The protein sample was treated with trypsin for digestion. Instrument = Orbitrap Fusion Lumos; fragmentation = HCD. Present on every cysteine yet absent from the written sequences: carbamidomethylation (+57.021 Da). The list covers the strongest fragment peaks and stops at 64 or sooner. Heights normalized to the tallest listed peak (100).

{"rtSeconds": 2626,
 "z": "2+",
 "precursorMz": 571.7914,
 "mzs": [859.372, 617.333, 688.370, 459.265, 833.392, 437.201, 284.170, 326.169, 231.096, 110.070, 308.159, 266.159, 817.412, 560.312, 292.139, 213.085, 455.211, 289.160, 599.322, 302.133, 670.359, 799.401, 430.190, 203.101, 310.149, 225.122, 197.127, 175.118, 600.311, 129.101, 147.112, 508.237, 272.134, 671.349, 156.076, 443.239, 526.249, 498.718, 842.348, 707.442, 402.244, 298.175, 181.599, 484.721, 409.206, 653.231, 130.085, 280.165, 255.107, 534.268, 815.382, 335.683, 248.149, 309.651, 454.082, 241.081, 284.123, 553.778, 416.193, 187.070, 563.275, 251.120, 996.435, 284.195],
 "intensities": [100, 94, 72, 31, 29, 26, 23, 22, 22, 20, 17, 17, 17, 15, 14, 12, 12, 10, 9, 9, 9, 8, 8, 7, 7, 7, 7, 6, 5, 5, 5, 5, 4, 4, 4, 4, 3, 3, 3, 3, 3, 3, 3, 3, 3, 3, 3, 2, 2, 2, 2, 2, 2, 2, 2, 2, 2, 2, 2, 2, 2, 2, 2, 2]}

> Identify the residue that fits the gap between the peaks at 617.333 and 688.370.
Observed difference: 71.037. Matching residue: alanine (A). Residue mass: 71.037.

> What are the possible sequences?
[-17.0265]-QLTEAGTGLNR
Confidence: confident
Also possible: n/a

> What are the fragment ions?
175.118 is y1, 289.160 is y2, 402.244 is y3, 459.265 is y4, 560.312 is y5, 617.333 is y6, 688.370 is y7, 817.412 is y8, 409.206 is y8²⁺, 225.122 is b2, 326.169 is b3, 455.211 is b4, 526.249 is b5, 272.134 is y2-NH3, 599.322 is y6-H2O, 600.311 is y6-NH3, 670.359 is y7-H2O, 671.349 is y7-NH3, 335.683 is y7-H2O²⁺, 799.401 is y8-H2O, 308.159 is b3-H2O, 437.201 is b4-H2O, 508.237 is b5-H2O, 197.127 is a2, 298.175 is a3, 563.275 is precursor-NH3²⁺, 203.101 is internal TE-CO, 213.085 is internal TE-H2O, 231.096 is internal TE, 284.123 is internal TEA-H2O, 302.133 is internal TEA

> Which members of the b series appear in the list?
b2, b3, b4 and b5.